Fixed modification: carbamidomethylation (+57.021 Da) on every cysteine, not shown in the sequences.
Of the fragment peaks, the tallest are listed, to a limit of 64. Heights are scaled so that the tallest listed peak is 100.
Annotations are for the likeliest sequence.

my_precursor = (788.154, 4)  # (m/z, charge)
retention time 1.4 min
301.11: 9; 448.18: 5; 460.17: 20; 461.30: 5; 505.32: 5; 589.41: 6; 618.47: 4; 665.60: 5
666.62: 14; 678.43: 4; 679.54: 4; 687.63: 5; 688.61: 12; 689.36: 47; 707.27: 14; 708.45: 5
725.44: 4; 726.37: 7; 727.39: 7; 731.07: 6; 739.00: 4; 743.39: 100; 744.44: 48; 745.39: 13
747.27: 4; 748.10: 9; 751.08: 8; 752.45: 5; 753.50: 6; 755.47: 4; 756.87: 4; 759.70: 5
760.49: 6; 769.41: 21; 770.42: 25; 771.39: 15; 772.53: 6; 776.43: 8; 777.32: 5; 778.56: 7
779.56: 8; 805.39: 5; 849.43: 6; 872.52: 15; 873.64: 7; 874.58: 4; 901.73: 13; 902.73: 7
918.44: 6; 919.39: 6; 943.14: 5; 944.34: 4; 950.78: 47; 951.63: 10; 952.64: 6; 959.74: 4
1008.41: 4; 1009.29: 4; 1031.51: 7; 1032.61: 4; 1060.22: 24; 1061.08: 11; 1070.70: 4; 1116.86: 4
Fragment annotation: [(460.17, "y4"), (589.41, "y5"), (760.49, "y14^2"), (943.14, "y17^2"), (1060.22, "y19^2"), (707.27, "y19^3"), (901.73, "y25^3"), (950.78, "y26^3"), (301.11, "b2"), (448.18, "b3"), (805.39, "b7"), (918.44, "b8"), (1031.51, "b9"), (872.52, "y8 or b15^2"), (461.30, "y4+i"), (1032.61, "b9+i")]
Likeliest peptide: YHFSAAQILPHDSYLINLGHPVSEALEK (probable, 90%)
Elemental formula: C145H217N37O42
Calculated mass: 3148.5982 Da
Matched intensity: 27%
Bond coverage: 9 of 27
Observed mass: 3148.587 Da
Order not shown by the fragments: Y1-H2, S4-Q7, P10-H11, D12-Y14, L15-S23, A25-K28

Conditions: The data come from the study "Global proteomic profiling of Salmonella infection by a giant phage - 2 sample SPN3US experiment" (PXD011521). Protein digestion was performed with trypsin. Measured on LTQ Orbitrap Velos. The fragment scans are low resolution (about ±0.5 m/z).